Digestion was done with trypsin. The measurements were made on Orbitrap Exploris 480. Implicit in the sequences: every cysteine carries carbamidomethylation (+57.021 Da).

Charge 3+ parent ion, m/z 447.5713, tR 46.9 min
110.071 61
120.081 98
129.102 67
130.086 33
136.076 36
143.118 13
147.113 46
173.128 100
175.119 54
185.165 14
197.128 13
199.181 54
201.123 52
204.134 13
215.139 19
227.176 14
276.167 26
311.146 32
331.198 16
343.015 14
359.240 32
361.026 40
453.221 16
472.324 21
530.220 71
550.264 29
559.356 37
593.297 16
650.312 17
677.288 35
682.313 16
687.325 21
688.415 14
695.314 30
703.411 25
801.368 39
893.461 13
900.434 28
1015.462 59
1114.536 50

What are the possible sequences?
IIVDVNHANSMK
Match confidence: 0.99
Other possibilities: none found

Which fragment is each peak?
110.071 [immonium H] | 129.102 [y1-H2O] | 130.086 [y1-NH3] | 147.113 [y1] | 199.181 [a2] | 227.176 [b2] | 550.264 [y5] | 687.325 [y6] | 801.368 [y7] | 900.434 [y8] | 1015.462 [y9] | 1114.536 [y10]